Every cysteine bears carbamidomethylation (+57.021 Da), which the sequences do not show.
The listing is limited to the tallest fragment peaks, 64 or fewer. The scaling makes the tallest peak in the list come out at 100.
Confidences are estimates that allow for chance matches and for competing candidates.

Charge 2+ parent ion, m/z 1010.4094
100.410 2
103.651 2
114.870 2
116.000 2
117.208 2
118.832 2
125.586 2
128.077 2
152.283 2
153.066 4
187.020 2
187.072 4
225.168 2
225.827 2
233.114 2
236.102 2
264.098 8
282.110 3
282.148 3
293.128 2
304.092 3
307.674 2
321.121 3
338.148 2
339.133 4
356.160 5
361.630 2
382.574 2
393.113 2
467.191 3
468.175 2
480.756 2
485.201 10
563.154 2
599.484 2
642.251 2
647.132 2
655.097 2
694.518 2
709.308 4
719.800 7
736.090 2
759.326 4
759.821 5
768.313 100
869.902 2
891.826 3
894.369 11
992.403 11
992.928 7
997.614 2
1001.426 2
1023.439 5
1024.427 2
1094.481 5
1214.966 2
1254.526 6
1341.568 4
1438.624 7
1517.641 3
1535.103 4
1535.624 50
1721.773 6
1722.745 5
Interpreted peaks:
ion	m/z
y8	894.369
y13^2+	719.800
y14 +P	1535.624
y14^2+	768.313
b3 +(ac)-QQG	356.160
b4 +E	485.201
b2-17	282.110
b3-18	338.148
b3-17	339.133
b4-18	467.191
b4-17	468.175
internal GE	187.072
internal PPS	282.148
ID: (ac)-QQGEPPSCAEGQSCASER
P(correct): 60%
Measured neutral mass: 2018.804 Da

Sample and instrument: Species of origin: Homo sapiens. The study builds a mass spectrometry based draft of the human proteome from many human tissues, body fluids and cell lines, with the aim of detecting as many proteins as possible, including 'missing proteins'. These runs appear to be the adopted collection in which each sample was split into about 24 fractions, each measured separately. Proteins were subjected to digestion with trypsin. The data were collected using HCD fragmentation.